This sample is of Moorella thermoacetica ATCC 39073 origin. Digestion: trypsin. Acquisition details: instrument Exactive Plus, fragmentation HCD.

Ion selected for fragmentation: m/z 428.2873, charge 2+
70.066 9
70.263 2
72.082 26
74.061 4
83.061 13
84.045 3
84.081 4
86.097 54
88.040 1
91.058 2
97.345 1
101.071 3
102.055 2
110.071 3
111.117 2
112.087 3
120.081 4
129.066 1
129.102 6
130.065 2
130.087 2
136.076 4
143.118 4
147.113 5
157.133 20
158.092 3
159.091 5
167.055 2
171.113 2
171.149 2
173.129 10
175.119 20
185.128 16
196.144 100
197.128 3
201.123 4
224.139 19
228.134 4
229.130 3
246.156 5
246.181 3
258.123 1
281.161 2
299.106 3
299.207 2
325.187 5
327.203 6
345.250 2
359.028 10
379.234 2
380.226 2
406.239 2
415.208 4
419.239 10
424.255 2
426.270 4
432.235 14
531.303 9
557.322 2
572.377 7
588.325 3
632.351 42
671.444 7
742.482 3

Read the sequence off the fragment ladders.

With a charge of 2+, the precursor at m/z 428.2873 amounts to 854.560 Da as a neutral molecule.

We read the y series from the C-terminus, starting from water plus a proton (19.018):
y1 147.113: +128.095 = K
y2 246.181: +99.068 = V
y3 345.250: +99.069 = V
y 572.377: +227.127 = maybe A + R, or L/I + N, or Q + V; order not shown
y 671.444: +99.067 = V
y 742.482: +71.038 = A
Delta mass, final y ion to intact peptide (MH+): 113.09 = L/I

That gives LAV(227.127 Da)VVK; these steps do not settle the rest. Read L as L or I.

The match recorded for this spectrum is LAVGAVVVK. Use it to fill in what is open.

GAV weighs 227.127, for the gap of 227.127.
Peptide mass: 854.559 Da (calculated).

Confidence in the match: secure
Interpreted peaks: 86.097 [immonium L/I] | 72.082 [immonium V] | 157.133 [a2] | 185.128 [b2] | 572.377 [y6] | 671.444 [y7] | 327.203 [VGAV internal] | 129.102 [y1-H2O] | 147.113 [y1] | 228.134 [AVG internal] | 84.081 [immonium K-NH3] | 246.181 [y2] | 742.482 [y8] | 345.250 [y3] | 130.087 [y1-NH3]